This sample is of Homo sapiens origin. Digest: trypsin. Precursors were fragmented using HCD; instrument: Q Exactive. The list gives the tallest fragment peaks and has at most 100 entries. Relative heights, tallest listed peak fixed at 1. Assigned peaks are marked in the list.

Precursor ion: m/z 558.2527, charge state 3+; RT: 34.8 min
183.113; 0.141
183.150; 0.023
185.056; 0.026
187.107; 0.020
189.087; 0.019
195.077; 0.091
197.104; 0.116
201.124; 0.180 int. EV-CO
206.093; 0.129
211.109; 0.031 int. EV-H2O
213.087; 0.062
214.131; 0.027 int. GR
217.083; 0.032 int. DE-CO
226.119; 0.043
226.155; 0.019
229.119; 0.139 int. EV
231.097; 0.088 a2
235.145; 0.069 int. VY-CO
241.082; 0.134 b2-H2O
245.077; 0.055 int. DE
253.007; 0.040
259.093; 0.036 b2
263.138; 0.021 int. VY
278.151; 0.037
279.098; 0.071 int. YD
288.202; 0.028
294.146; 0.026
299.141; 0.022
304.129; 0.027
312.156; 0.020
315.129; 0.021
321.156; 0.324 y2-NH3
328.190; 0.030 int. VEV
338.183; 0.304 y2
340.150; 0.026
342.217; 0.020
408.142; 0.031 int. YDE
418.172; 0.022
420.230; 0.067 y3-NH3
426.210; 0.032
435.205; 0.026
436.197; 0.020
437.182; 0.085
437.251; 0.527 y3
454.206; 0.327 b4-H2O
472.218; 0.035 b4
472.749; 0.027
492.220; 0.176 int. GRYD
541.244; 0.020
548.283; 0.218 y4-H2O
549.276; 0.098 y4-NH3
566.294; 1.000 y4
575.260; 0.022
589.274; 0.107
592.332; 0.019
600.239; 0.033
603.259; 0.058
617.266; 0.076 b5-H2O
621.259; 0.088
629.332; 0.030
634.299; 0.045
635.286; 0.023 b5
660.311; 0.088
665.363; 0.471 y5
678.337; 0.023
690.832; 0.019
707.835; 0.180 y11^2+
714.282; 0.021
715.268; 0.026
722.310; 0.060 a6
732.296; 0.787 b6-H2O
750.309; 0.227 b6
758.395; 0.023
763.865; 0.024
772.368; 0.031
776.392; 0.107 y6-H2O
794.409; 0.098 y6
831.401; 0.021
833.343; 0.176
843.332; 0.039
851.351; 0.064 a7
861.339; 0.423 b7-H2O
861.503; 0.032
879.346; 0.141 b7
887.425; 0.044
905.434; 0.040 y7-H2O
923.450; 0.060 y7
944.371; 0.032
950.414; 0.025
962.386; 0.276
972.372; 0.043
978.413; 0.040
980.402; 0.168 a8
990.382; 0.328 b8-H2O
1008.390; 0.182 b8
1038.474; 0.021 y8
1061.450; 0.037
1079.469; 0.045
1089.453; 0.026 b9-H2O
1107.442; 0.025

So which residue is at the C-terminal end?
That is arginine (R).

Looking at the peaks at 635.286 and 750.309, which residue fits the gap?
The distance between the peaks is 115.023, which fits the residue mass of aspartate (D), 115.027.

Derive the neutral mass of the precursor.
1671.736 Da, the result of (m/z minus 1.00728) times 3.

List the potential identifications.
EEGRYDEEVEVYR (secure)

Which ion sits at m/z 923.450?
mz=923.450; ion=y7; description=the last 7 residues (EEVEVYR), charge 1+

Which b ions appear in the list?
b2, b4, b5, b6, b7 and b8.

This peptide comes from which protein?
Transmembrane protein 201 (TMEM201, Q5SNT2), residues 142 to 154.